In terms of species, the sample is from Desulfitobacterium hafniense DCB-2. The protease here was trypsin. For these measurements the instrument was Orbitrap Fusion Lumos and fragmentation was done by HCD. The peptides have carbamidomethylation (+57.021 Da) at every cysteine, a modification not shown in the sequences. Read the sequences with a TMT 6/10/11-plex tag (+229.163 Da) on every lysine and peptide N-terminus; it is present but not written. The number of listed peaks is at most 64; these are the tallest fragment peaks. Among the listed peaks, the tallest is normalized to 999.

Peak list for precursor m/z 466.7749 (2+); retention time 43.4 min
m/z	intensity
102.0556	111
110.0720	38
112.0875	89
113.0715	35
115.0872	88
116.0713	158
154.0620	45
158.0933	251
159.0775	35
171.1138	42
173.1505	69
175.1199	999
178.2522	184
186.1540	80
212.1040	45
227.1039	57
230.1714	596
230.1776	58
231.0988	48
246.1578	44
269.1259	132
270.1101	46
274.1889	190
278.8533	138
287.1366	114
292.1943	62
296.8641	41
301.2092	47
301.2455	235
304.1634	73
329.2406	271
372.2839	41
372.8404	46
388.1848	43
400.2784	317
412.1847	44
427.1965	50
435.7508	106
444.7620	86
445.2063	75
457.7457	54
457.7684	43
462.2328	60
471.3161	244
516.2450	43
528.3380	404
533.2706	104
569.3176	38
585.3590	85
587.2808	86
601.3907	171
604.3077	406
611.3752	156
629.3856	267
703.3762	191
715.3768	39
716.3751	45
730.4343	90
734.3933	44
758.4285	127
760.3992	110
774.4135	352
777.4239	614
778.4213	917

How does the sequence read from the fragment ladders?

With a charge of 2+, the precursor at m/z 466.7749 amounts to 931.535 Da as a neutral molecule.

y-ion series, C-terminus onward, starting at 19.018 (water plus a proton):
y1 175.1199: +156.1021 = R
y2 304.1634: +129.0435 = E
y4 462.2328: +158.0694 = a gap consistent with A + S, or G + T
y5 533.2706: +71.0378 = A
y6 604.3077: +71.0371 = A
From the last y ion up to MH+: 328.23 = V with the terminal +229.16

Beginning at a proton (1.007), read the b ions from the N-terminus:
b1 329.2406: +328.2333 = V with the terminal +229.16
b2 400.2784: +71.0378 = A
b3 471.3161: +71.0377 = A
b4 528.3380: +57.0219 = G
b5 629.3856: +101.0476 = T
b6 758.4285: +129.0429 = E
Last b ion to whole peptide (MH+, less water): 156.10 = R

The assignment is VAAGTER, and calculation gives its mass as 931.529 Da.

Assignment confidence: high, 99%
Peak identities: 175.1199 y1, 304.1634 y2, 462.2328 y4, 533.2706 y5, 604.3077 y6, 329.2406 b1, 400.2784 b2, 471.3161 b3, 528.3380 b4, 629.3856 b5, 758.4285 b6, 158.0933 y1-17, 287.1366 y2-17, 388.1848 y3-17, 445.2063 y4-17, 516.2450 y5-17, 587.2808 y6-17, 611.3752 b5-18, 301.2455 a1, 372.2839 a2, 601.3907 a5, 730.4343 a6, 457.7684 parent-18^2, 159.0775 GT internal, 231.0988 TE internal, 102.0556 E immonium, 112.0875 R-17 immonium, 230.1714 intact tag